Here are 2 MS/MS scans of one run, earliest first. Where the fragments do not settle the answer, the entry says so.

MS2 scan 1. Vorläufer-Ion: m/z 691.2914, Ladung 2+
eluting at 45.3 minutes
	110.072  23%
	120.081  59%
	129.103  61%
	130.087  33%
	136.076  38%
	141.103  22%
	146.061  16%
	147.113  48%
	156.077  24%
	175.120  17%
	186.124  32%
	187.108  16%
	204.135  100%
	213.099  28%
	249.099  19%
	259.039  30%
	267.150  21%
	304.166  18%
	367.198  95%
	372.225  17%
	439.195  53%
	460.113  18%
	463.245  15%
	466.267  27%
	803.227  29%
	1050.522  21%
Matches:
1. C(+39.99)DNSDGNGLVYGK 0.75
Ions assigned:
129.103,y1-18
130.087,y1-17
136.076,Imm-Y
147.113,y1
186.124,y2-18
187.108,y2-17
204.135,y2
259.039,b2
367.198,y3
460.113,b4
466.267,y4
803.227,b8

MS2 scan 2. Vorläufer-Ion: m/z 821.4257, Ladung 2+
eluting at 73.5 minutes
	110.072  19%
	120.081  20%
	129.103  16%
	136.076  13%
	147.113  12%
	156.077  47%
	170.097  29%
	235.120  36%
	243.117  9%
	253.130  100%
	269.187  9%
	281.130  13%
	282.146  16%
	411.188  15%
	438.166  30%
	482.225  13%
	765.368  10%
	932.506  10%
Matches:
1. Q(-17.03)GLEAEVSQLTGEVAK 0.35
Ions assigned:
129.103,y1-18
147.113,y1
282.146,b3
411.188,b4
482.225,b5
932.506,y9

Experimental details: Sample: Equus caballus. Recorded for this sample: material: synovial fluid; extract: ProteoMiner depleted. Protease for the digest: trypsin. Mass spectrometer used: Q Exactive.